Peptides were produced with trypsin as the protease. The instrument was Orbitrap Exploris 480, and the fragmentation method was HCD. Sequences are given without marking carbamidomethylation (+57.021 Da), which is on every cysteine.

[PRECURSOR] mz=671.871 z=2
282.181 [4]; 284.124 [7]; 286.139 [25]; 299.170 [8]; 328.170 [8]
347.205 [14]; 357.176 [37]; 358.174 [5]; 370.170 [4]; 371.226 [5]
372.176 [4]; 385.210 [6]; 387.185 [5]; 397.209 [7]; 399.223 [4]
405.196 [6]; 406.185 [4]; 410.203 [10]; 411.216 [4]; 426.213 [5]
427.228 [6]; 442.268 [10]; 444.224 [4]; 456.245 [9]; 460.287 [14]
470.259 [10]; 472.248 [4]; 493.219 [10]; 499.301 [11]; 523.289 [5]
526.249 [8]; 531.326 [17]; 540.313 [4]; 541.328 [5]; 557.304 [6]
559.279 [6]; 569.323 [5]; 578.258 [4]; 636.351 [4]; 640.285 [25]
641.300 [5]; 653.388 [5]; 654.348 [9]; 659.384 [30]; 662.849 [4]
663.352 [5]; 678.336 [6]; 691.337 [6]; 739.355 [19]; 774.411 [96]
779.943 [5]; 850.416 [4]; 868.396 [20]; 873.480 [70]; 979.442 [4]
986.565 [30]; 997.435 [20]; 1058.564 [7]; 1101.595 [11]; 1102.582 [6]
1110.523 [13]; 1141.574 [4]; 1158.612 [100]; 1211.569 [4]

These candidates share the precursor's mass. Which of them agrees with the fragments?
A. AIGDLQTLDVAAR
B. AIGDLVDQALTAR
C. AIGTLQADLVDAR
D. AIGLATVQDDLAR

Answer B: AIGDLVDQALTAR. Ion types: b and y; matched: 7 for A, 12 for B, 4 for C and 3 for D.

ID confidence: 0.99
Ions assigned: 1158.612 y11; 774.411 y7; 873.480 y8; 357.176 b4; 986.565 y9; 659.384 y6; 286.139 internal IGD; 531.326 y5; 347.205 y3; 460.287 y4; 1101.595 y10; 470.259 b5; 442.268 a5; 456.245 internal LVDQ; 385.210 internal GDLV; 663.352 precursor-NH3++; 636.351 y12++; 399.223 internal IGDL